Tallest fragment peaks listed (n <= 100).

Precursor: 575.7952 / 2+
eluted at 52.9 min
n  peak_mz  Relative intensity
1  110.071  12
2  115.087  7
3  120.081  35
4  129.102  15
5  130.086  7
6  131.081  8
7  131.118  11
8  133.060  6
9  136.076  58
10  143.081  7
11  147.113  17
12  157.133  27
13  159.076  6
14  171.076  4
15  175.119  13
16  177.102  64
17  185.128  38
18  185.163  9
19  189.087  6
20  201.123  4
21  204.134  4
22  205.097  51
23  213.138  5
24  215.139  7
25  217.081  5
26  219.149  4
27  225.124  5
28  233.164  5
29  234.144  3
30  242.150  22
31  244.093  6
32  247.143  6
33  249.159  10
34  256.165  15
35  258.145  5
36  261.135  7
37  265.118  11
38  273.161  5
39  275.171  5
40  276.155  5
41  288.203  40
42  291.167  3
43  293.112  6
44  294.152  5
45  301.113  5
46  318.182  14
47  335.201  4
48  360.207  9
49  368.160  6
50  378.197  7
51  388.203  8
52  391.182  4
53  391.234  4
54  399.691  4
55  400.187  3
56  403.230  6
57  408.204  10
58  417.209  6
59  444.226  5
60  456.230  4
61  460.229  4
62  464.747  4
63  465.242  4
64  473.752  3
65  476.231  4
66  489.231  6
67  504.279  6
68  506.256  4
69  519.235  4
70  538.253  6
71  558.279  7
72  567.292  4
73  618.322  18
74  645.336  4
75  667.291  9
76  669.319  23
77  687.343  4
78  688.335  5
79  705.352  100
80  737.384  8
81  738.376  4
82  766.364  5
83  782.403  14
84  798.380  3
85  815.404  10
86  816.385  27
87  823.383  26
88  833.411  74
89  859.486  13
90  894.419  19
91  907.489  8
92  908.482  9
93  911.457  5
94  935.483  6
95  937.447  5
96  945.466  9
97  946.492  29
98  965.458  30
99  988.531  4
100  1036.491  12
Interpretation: GFLQSNTDLR
Reliability: confident
PTMs: none
Molecular formula: C49H79N15O17
Monoisotopic mass: 1149.5778 Da
Mass error: -1.7 ppm
Matched intensity: 45%
Protein's organism: Rattus norvegicus
Measured neutral mass: 1149.576 Da
Order not fixed by the main ion series: G1-F2
Marked peaks:
705.352 y(6)
833.411 y(7)
177.102 a(2)
205.097 b(2)
288.203 y(2)
120.081 F immonium
946.492 y(8)
816.385 y(7)-NH3
242.150 internal LQ
618.322 y(5)
318.182 b(3)
175.119 y(1)
408.204 y(7)-H2O^2
815.404 y(7)-H2O
417.209 y(7)^2
189.087 internal TD-CO
504.279 y(4)
403.230 y(3)
217.081 internal TD
465.242 y(8)-NH3^2
687.343 y(6)-H2O
464.747 y(8)-H2O^2
473.752 y(8)^2

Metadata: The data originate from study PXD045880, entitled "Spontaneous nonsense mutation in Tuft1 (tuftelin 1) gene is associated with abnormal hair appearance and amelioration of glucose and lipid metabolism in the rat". Species sampled: Rattus norvegicus. The sample: strain: BXH6 recombinant inbred; material: liver; genotype: Tuft1 nonsense mutant. Digestion enzyme: trypsin. Spectra were acquired by HCD fragmentation; the instrument was Orbitrap Exploris 480.